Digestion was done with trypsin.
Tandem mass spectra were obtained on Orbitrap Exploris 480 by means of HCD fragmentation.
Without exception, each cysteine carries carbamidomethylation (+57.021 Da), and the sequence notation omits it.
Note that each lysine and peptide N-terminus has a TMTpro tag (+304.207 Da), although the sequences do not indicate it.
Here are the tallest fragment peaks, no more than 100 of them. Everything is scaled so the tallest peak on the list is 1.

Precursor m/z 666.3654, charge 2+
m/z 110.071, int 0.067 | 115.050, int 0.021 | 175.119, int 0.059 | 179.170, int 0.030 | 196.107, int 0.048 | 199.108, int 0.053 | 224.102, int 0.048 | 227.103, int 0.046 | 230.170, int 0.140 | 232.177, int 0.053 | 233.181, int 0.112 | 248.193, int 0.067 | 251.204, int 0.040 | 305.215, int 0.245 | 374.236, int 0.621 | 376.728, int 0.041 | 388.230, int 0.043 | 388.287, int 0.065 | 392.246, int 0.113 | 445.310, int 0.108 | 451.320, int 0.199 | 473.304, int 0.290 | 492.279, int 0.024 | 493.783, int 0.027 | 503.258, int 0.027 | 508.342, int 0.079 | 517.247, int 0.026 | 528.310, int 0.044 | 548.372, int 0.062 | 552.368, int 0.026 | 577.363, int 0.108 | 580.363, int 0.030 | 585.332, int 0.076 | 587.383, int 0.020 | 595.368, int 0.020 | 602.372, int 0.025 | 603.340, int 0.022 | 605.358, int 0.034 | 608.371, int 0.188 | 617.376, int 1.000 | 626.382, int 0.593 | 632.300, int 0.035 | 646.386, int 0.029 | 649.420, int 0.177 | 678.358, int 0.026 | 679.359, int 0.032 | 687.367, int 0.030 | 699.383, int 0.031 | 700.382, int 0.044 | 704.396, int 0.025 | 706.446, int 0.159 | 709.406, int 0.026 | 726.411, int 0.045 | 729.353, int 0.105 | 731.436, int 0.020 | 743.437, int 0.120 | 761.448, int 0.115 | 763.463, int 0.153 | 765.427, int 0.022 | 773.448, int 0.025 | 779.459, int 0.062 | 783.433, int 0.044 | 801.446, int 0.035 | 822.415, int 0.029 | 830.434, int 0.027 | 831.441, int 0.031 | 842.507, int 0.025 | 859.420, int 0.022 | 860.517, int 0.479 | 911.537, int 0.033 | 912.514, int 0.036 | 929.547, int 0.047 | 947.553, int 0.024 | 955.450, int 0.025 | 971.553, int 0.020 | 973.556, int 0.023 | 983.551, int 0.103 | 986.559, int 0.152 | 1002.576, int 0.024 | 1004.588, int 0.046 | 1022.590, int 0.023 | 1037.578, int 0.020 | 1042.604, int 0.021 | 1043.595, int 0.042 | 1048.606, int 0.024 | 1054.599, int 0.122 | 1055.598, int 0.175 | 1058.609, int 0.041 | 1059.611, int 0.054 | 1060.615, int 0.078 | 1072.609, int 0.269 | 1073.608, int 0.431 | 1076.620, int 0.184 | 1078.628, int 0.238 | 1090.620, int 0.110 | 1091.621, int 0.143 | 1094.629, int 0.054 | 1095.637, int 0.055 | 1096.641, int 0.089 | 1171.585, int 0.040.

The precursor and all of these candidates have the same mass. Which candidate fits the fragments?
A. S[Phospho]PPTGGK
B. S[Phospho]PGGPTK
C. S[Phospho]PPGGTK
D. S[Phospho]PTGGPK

Option B. b and y ions that find a matching peak: 4 for A, 6 for B, 4 for C and 4 for D.

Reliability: 99%
What each peak is: 305.215 (whole tag); 451.320 (y1); 528.310 (b3-H3PO4); 552.368 (y2); 585.332 (b4-H3PO4); 617.376 (parent-H3PO4++); 649.420 (y3); 706.446 (y4); 763.463 (y5); 783.433 (b6-H3PO4); 842.507 (y6-H2O); 860.517 (y6)